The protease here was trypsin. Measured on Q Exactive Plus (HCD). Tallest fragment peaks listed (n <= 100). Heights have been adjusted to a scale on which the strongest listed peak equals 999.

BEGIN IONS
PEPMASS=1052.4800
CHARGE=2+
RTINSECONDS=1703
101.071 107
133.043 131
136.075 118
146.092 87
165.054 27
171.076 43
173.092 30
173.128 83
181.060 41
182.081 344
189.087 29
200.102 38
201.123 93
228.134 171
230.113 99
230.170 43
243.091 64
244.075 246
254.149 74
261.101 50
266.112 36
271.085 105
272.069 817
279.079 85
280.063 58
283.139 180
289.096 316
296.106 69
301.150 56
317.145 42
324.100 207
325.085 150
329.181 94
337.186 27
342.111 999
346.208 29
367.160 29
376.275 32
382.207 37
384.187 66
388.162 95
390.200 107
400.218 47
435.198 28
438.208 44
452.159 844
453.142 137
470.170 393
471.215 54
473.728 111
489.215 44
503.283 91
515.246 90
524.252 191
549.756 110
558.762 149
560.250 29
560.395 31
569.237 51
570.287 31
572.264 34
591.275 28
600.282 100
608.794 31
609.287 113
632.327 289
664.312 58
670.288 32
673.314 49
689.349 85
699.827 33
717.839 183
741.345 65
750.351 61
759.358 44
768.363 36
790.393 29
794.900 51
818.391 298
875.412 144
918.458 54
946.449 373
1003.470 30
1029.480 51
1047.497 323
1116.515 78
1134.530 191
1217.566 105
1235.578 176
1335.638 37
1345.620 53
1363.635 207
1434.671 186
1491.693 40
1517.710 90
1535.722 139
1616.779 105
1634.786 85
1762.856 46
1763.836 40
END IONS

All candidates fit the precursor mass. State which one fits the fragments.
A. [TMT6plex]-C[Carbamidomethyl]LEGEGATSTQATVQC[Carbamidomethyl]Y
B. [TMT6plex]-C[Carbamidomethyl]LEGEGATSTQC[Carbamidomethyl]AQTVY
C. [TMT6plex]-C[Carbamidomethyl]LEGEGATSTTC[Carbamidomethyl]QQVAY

Selected: A, [TMT6plex]-C[Carbamidomethyl]LEGEGATSTQATVQC[Carbamidomethyl]Y. b and y ions with a match: 20 for A, 12 for B and 11 for C.

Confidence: secure
Fragment ions: {"101.071": "imm(Q)", "133.043": "imm(C(cam))", "136.075": "imm(Y)", "171.076": "internal TS-H2O", "173.092": "internal AT", "173.128": "internal TV-CO", "182.081": "y1", "189.087": "internal TS", "200.102": "internal QA", "201.123": "internal TV", "228.134": "internal VQ", "230.113": "internal TQ", "230.170": "intact tag", "261.101": "internal QC[Carbamidomethyl]-CO", "283.139": "internal TQA-H2O", "289.096": "internal QC[Carbamidomethyl]", "301.150": "internal TQA", "317.145": "internal STQ", "324.100": "y2-H2O", "329.181": "internal TVQ", "342.111": "y2", "388.162": "internal VQC[Carbamidomethyl]", "390.200": "b1", "400.218": "internal QATV", "452.159": "y3-H2O", "453.142": "y3-NH3", "470.170": "y3", "489.215": "internal TVQC[Carbamidomethyl]", "503.283": "b2", "569.237": "y4", "632.327": "b3", "670.288": "y5", "689.349": "b4", "790.393": "a5", "818.391": "b5", "875.412": "b6", "918.458": "a7", "946.449": "b7", "1029.480": "b8-H2O", "1047.497": "b8", "1116.515": "b9-H2O", "1134.530": "b9", "1217.566": "b10-H2O", "1235.578": "b10", "1335.638": "a11", "1345.620": "b11-H2O", "1363.635": "b11", "1434.671": "b12", "1517.710": "b13-H2O", "1535.722": "b13", "1616.779": "b14-H2O", "1634.786": "b14", "1762.856": "b15"}